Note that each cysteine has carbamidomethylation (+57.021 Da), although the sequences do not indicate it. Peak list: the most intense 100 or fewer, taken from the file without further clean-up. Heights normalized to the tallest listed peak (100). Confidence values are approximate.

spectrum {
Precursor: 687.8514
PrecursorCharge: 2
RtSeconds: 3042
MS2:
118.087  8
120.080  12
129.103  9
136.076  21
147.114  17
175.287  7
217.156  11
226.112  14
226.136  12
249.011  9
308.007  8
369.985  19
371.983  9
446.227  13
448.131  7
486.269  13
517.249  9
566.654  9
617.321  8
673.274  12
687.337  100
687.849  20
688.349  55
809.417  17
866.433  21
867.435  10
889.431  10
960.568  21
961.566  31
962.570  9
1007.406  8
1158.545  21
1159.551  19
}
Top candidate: ERVTPPEGYEVV
Confidence in the match: probable, 85%
Next best: another sequence or form - outside chance, 15%
Modified residues: none
Error: +4.0 ppm
Share of listed intensity explained: 30%
Bonds covered: 5 of 11
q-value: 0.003
Source protein: PDZ and LIM domain protein 1 (PDLIM1, O00151)
Observed mass: 1373.688 Da
Peptide ends: one end was not made by the enzyme
Marked peaks:
- b8, 866.433
- imm(Y), 136.076
- b10, 1158.545
- p²⁺, 687.849
- b10+i, 1159.551
- b7, 809.417
- b4, 486.269
- y2, 217.156
- y8, 889.431
- b8+i, 867.435
- y1, 118.087

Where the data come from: Sample source (organism): Homo sapiens. Experimental condition: material: hemodialysis membrane eluate; clinical group: end stage renal disease; treatment: hemodialysis; extract: chaotropic buffer elution; time: day 9; method: Orbitrap Exploris 480 with FAIMS. Digested with trypsin. Fragmentation was carried out by HCD.